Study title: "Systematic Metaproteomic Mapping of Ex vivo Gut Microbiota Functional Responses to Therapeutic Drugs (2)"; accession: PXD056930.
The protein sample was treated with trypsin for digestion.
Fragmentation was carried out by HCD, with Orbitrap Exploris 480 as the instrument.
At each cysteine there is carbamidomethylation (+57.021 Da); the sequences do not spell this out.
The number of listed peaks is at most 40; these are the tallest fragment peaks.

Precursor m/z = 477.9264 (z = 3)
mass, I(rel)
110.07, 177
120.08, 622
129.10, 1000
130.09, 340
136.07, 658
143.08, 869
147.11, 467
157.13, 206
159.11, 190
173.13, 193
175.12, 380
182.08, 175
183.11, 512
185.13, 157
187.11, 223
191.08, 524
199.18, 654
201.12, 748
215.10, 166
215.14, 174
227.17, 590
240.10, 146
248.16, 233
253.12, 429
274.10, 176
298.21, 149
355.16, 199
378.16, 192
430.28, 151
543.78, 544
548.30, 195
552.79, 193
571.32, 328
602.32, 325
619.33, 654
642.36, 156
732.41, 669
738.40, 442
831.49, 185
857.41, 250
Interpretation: EVVDGTVIAMNKR
Assignment confidence: very high, 99%
Other possibilities: -
Formula: C60H106N18O20S
Monoisotopic mass: 1430.7551 Da
Precursor mass error: +1.5 ppm
Explained intensity: 24%
Backbone bonds with an ion: 7 of 12
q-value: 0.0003
Observed mass: 1430.757 Da
Identified fragments:
175.12	y1
201.12	a2
274.10	DGT internal
548.30	y4
552.79	y10++
602.32	y11++
619.33	y5
732.41	y6
831.49	y7